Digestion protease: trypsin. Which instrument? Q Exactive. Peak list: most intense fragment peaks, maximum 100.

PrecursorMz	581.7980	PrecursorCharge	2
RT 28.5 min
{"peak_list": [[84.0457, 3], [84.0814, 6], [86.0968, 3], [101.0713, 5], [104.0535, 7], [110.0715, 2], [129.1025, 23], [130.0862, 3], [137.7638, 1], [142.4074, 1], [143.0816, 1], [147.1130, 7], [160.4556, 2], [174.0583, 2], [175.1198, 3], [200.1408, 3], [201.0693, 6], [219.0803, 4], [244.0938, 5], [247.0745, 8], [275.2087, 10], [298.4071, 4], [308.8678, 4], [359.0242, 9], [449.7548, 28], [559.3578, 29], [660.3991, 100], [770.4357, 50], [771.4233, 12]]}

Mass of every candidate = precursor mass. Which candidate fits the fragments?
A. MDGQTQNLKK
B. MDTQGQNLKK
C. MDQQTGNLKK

MDQQTGNLKK, option C.

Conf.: very strong
Fragment ions: 147.11 is y1; 275.21 is y2; 559.36 is y5; 660.40 is y6; 247.07 is b2; 129.10 is y1-H2O; 130.09 is y1-NH3; 449.75 is y8-H2O^2+; 219.08 is a2; 244.09 is int DQ; 84.05 is immonium Q-NH3; 84.08 is immonium K-NH3; 86.10 is immonium L/I; 101.07 is immonium Q; 104.05 is immonium M